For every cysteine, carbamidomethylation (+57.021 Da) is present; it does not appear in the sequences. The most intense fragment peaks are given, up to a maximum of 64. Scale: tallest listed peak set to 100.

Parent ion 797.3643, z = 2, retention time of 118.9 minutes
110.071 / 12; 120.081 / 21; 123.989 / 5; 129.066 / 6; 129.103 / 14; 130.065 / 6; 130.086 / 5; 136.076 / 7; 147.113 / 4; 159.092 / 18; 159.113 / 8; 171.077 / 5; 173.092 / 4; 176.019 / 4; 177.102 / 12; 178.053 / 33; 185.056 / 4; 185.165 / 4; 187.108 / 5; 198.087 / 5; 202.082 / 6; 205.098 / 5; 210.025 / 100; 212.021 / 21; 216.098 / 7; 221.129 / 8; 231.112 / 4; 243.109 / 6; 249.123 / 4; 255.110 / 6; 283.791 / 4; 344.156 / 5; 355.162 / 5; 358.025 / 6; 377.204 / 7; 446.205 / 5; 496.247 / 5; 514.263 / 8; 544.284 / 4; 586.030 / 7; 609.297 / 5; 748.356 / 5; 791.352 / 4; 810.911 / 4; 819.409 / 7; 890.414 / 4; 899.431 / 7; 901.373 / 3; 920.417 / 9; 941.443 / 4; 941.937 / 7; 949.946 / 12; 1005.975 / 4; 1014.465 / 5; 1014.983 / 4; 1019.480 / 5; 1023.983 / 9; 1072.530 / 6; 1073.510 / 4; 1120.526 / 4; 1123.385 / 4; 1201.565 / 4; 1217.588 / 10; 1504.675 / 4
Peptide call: GFGDPTVFDNAYYK (99%)
Modified residues: none; Molecular formula: C75H100N16O23; Mass error: -0.4 ppm; Backbone bonds with an ion: 6 of 13; Observed mass: 1592.714 Da
Assigned peaks:
imm(F)	120.081
y1-H2O	129.103
a2	177.102
y10	1217.588
y7	920.417
imm(Y)	136.076
y8	1019.480
b2	205.098
y10(2+)	609.297
y1-NH3	130.086
y1	147.113
y9	1120.526

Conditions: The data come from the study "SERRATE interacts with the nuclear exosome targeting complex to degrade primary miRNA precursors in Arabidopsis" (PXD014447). Derived from Arabidopsis thaliana. Enzyme used for proteolysis: trypsin. MS instrument: Q Exactive.